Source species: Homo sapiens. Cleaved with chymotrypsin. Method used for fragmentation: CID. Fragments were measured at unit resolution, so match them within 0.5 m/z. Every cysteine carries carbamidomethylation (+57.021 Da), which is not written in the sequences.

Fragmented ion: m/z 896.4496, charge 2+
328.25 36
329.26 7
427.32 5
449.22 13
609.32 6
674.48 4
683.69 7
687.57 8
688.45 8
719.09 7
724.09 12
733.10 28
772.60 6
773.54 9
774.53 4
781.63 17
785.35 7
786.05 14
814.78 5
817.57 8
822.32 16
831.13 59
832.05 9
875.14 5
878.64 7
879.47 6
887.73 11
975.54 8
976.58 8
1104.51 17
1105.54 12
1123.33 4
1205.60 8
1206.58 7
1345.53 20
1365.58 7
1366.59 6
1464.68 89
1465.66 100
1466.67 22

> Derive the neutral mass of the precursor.
(m/z − 1.00728) × 2 = 1790.885 Da.

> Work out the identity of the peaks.
328.25 is y3; 427.32 is y4; 688.45 is y6; 817.57 is y7; 975.54 is b10; 1104.51 is b11; 1205.60 is b12; 1365.58 is b13; 1464.68 is b14; 733.10 is b14++; 781.63 is b15++; 831.13 is b16++; 773.54 is y15++ or b8; 887.73 is precursor-H2O++; 1105.54 is b11 M+1; 1206.58 is b12 M+1; 1366.59 is b13 M+1; 1465.66 is b14 M+1

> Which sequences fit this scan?
- FVGQGGARMAETCVPVL, 0.99

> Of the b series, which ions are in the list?
b10, b11, b12, b13, b14, b15 and b16.